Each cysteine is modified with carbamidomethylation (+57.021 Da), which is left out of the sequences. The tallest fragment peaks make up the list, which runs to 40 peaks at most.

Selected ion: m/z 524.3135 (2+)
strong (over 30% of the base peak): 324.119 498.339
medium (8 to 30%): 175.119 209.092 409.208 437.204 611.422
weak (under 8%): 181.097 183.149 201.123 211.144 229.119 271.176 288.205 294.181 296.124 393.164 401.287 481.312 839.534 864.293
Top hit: (pyro)-QPDLIPLLR
Certainty: 0.99
Modified residues: cyclisation to pyroglutamate on the N-terminus; Calculated mass: 1046.6124 Da; Matched intensity: 97%; Backbone bonds with an ion: 7 of 8; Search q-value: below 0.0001; From protein: ATP synthase subunit c (atpE, P68701); Organism: Escherichia coli; Precursor neutral mass: 1046.612 Da
Fragment annotation:
m/z 498.339: y4
m/z 324.119: b3
m/z 409.208: a4
m/z 209.092: b2
m/z 611.422: y5
m/z 175.119: y1
m/z 437.204: b4
m/z 201.123: int(DL-CO)
m/z 481.312: y4-NH3
m/z 296.124: a3
m/z 211.144: int(IP)
m/z 271.176: y2-NH3
m/z 183.149: int(IP-CO)
m/z 839.534: y7
m/z 181.097: a2
m/z 229.119: int(DL)
m/z 288.205: y2
m/z 401.287: y3

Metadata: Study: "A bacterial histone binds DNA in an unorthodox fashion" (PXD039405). Conditions of this sample: organism: Bdellovibrio bacteriovorus; material: cells; extract: whole cell extract; method: Q Exactive, HCD, 120 min gradient. Digestion protease: trypsin. Fragmentation was done with HCD.